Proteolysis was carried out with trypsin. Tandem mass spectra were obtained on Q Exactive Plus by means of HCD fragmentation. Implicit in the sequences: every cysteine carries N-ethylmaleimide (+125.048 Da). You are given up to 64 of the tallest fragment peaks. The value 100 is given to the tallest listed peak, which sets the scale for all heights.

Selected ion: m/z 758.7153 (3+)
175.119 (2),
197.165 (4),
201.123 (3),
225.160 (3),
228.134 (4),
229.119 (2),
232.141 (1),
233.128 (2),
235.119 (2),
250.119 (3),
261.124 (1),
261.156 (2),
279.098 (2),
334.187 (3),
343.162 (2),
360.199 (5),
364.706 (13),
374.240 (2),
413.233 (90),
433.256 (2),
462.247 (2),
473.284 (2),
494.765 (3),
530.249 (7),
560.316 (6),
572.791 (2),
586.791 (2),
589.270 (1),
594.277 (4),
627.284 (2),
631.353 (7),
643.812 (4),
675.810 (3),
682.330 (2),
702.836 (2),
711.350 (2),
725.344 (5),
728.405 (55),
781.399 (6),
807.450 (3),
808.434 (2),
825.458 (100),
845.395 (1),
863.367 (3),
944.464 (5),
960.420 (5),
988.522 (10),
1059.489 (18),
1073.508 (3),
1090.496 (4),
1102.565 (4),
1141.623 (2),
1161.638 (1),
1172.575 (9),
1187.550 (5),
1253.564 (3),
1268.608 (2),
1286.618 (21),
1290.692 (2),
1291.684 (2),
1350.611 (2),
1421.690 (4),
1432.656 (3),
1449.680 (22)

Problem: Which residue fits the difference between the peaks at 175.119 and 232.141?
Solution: The separation is 57.022, consistent with glycine (G) at residue mass 57.021.

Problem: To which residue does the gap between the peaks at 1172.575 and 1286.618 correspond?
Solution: A gap of 114.043 fits asparagine (N), residue mass 114.043.

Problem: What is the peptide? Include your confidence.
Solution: VPHVQGYYDLNYPPASLGAGR
Conf.: high

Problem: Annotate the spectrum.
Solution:
175.119	y1
201.123	int. SL
228.134	int. VQ
229.119	int. DL
232.141	y2
233.128	int. YP-28
235.119	int. PH
261.124	int. YP
279.098	int. YD
334.187	b3
343.162	int. DLN
360.199	y4
364.706	y8(2+)
413.233	y9(2+)
433.256	b4
462.247	int. PHVQ
473.284	y5
494.765	y10(2+)
530.249	b9(2+)
560.316	y6
586.791	b10(2+)
631.353	y7
643.812	b11(2+)
682.330	int. PHVQGY
725.344	b12(2+)
728.405	y8
781.399	b7
807.450	y9-18
808.434	y9-17
825.458	y9
944.464	b8
988.522	y10
1059.489	b9
1102.565	y11
1172.575	b10
1268.608	b11-18
1286.618	b11
1421.690	a12
1432.656	b12-17
1449.680	b12